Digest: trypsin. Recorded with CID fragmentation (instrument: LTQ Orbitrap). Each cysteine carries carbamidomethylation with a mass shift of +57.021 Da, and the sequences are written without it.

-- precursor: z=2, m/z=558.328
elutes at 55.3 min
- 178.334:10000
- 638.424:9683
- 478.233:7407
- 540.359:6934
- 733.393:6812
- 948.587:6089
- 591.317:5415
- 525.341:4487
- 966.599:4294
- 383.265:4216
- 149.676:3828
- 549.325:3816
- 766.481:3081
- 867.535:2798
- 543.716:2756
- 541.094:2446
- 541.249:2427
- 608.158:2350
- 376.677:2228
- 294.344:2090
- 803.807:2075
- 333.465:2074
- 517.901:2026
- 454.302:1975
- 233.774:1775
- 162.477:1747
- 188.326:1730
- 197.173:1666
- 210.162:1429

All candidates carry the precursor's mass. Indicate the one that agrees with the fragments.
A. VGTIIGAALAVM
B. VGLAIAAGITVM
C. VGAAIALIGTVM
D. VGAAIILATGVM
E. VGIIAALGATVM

E, i.e. VGIIAALGATVM. The b and y ions that match come to 2 for A, 6 for B, 3 for C, 6 for D and 10 for E.

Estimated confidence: very high
Peak assignments:
* 478.233 = y(5)
* 591.317 = y(6)
* 733.393 = y(8)
* 383.265 = b(4)
* 454.302 = b(5)
* 525.341 = b(6)
* 638.424 = b(7)
* 766.481 = b(9)
* 867.535 = b(10)
* 966.599 = b(11)
* 948.587 = b(11)-18
* 549.325 = precursor-18^2+